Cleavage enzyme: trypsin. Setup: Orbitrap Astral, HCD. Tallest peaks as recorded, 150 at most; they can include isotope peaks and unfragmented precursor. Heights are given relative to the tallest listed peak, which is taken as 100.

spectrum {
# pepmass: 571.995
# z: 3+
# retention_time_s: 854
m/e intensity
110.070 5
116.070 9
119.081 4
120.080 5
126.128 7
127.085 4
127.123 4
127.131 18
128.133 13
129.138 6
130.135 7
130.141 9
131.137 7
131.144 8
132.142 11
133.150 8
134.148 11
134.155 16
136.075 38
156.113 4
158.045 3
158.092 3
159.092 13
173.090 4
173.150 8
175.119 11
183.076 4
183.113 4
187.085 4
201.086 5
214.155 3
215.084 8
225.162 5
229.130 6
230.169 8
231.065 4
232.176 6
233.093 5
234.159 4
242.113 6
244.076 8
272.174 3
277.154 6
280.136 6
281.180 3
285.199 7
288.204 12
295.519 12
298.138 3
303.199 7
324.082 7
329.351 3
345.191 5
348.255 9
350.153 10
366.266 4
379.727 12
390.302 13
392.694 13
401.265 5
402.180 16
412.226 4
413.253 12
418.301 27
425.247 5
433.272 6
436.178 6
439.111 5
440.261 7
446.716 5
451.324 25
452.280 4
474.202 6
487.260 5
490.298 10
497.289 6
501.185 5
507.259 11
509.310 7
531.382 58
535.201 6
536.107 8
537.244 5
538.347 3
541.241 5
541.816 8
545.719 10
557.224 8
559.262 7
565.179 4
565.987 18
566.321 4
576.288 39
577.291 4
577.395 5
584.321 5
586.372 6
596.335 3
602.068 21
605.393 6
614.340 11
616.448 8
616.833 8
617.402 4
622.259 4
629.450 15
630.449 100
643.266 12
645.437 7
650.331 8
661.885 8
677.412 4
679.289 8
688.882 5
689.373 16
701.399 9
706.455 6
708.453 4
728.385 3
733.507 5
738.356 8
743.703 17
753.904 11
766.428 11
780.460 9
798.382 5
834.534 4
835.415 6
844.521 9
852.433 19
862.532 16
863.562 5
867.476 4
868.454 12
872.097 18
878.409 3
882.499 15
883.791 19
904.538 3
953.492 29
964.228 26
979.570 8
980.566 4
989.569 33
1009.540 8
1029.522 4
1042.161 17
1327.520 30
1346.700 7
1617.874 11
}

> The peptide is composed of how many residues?
The peptide is 11 residues long.

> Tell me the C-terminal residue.
Arginine (R).

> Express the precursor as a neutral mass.
1712.963 Da [(m/z − 1.00728) × 3].

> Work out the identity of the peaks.
- y(1), 175.119
- y(2), 288.204
- y(4), 576.288
- y(5), 689.373
- y(5)++, 345.191
- y(6), 852.433
- y(7), 953.492
- b(1), 418.301
- b(2), 531.382
- b(3), 630.449
- b(5), 862.532
- y(1)-NH3, 158.092
- y(4)-NH3, 559.262
- y(4)-NH3++, 280.136
- y(6)-NH3, 835.415
- b(5)-H2O, 844.521
- a(1), 390.302
- prec-H2O+++, 565.987
- int LC[Carbamidomethyl]Q, 402.180
- immonium Y, 136.075
- tag reporter, 126.128
- tag reporter, 127.123
- tag reporter, 127.131
- tag reporter, 128.133
- tag reporter, 129.138
- tag reporter, 130.135
- tag reporter, 130.141
- tag reporter, 131.137
- tag reporter, 131.144
- tag reporter, 132.142
- tag reporter, 133.150
- tag reporter, 134.148
- tag reporter, 134.155
- prec-H2O+++ M+1, 566.321
- y(4) M+1, 577.291

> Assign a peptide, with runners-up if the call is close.
[TMTpro]-LIVMTYLC[Carbamidomethyl]QIR
Confidence in the match: 99%

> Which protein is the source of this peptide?
EH domain-binding protein 1-like protein 1 (EHBP1L1, Q8N3D4), residues 1128 to 1138.

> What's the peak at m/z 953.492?
Ion y(7) is the peak at m/z 953.492: the last 7 residues (TYLCQIR), charge 1+.